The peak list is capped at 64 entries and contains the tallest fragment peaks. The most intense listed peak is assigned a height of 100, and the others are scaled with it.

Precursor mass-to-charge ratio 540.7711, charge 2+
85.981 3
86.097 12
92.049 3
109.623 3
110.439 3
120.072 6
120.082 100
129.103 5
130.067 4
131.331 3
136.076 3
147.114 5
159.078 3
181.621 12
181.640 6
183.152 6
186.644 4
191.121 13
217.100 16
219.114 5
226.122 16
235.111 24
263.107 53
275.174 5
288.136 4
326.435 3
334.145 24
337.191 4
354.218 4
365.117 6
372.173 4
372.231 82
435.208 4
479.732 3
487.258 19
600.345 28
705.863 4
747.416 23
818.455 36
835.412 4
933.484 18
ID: FDAFIDPQK
P(correct): 0.99
Other possibilities: n/a
Mods: none; Calculated monoisotopic mass: 1079.5288 Da; Precursor error: -1.0 ppm; Bond coverage: 8 of 8; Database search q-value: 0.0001; Protein's organism: Arabidopsis thaliana; Observed mass: 1079.528 Da; Cleavage: one end was not made by the enzyme
Assignments: 86.097 (imm. L/I), 120.082 (imm. F), 129.103 (y1-H2O), 147.114 (y1), 191.121 (int AF-CO), 219.114 (int AF), 226.122 (int PQ), 235.111 (a2), 263.107 (b2), 275.174 (y2), 334.145 (b3), 354.218 (y3-H2O), 372.231 (y3), 487.258 (y4), 600.345 (y5), 747.416 (y6), 818.455 (y7), 933.484 (y8)

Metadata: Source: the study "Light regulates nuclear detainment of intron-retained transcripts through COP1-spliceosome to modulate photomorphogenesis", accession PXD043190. Taxon: Arabidopsis thaliana. Conditions of this sample: genotype: DCS1 overexpression (YFP tag); treatment: immunoprecipitation bait DCS1 (YFP tag). Proteins were proteolysed with trypsin. The spectra come from Orbitrap Fusion, and fragmentation was by HCD.